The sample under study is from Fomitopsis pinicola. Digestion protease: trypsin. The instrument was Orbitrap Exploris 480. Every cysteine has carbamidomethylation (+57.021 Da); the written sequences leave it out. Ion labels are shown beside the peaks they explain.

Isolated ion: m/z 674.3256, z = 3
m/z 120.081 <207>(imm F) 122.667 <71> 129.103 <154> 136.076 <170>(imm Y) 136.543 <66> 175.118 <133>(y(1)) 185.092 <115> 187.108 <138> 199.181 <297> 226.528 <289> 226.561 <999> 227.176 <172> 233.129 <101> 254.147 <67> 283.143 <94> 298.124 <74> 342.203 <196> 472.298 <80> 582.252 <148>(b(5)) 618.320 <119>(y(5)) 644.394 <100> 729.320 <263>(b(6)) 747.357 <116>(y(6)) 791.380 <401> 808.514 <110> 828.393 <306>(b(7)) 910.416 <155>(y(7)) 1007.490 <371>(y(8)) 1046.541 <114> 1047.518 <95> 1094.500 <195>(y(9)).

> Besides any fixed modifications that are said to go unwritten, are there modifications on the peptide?
Modifications to report: none.

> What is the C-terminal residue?
R (arginine).

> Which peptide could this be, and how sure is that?
  HDTDLFVVSPYETNVER (prob. 0.99)

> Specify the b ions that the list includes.
b5, b6 and b7.

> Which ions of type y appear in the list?
y1, y5, y6, y7, y8 and y9.

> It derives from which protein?
Dolichyl-diphosphooligosaccharide--protein glycosyltransferase subunit 1 (FOMPIDRAFT_1022267, S8FR41, Fomitopsis schrenkii), residues 146 to 162.

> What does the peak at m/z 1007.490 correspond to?
The annotation at m/z 1007.490 is y(8), which stands for the last 8 residues (PYETNVER), charge 1+.